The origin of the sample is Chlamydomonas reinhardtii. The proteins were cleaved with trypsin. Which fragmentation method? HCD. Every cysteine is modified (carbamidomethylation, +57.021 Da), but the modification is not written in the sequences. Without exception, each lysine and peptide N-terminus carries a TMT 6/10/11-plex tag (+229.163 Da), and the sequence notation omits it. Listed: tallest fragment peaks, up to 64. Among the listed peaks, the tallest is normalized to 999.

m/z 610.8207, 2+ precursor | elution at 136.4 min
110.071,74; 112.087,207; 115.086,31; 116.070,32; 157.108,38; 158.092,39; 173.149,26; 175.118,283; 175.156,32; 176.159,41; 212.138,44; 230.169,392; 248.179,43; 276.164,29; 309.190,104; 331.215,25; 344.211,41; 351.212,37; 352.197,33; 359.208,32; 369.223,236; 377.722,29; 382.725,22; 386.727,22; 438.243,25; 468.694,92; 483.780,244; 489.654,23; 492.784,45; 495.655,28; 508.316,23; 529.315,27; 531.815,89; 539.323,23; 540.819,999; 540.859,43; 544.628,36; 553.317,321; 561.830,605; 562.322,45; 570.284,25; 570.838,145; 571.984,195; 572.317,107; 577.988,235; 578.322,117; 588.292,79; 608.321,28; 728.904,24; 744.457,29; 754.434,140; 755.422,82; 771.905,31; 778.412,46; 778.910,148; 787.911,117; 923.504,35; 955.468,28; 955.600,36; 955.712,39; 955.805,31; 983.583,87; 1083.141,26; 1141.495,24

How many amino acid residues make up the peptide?
It has 8 residues.

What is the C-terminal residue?
Arginine [R].

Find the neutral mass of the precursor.
Taking the proton mass 1.00728 off the m/z and then multiplying by 2 gives 1219.627 Da.

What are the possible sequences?
EGLRS(+79.97)PPR (confidence 98%)

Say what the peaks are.
112.087 = Imm-R-NH3 | 157.108 = y1-H2O | 158.092 = y1-NH3 | 175.118 = y1 | 230.169 = tag ion | 331.215 = a1 | 351.212 = y3-H2O | 352.197 = y3-NH3 | 359.208 = b1 | 369.223 = y3 | 377.722 = b5-H3PO4++ | 382.725 = y7-H3PO4++ | 438.243 = y4-H3PO4 | 529.315 = b3 | 561.830 = p-H3PO4++ | 754.434 = b5-H3PO4

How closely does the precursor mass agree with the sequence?
By calculation the m/z is 610.8211, which means an error of -0.7 ppm.

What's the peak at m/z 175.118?
m/z 175.118 corresponds to y1, i.e. the last residue (R), charge 1+.

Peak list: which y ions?
y1 and y3.